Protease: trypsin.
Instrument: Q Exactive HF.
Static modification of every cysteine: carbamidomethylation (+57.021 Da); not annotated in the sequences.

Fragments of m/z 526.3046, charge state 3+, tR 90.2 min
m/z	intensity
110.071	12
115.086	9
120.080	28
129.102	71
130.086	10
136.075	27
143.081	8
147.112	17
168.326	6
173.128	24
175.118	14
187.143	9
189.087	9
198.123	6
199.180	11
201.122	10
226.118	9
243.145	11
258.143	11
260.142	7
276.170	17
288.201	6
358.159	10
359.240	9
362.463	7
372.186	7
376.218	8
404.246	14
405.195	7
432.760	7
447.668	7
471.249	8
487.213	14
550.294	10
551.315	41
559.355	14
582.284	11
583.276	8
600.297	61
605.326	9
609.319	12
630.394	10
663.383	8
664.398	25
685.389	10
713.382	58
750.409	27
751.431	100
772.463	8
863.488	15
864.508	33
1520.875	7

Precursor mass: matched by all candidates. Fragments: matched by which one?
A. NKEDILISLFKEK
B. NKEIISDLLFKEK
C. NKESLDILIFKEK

It is A, NKEDILISLFKEK.

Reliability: almost certain, 99%
Assignments: Imm-F 120.080 | y1-H2O 129.102 | y1-NH3 130.086 | y1 147.112 | int(IS-CO) 173.128 | int(IS) 201.122 | b2-NH3 226.118 | b2 243.145 | y2-H2O 258.143 | int(FK) 276.170 | int(EDI) 358.159 | b3 372.186 | y6++ 376.218 | y3 404.246 | y7++ 432.760 | b4 487.213 | y4 551.315 | b5-H2O 582.284 | b5-NH3 583.276 | b5 600.297 | y5 664.398 | b6 713.382 | y6 751.431 | y7 864.508
Likely interfering peptide: STLSLEFVR [z=2] - y1 175.118 | b2 189.087 | y4 550.294 | y5 663.383 | y6 750.409 | y7 863.488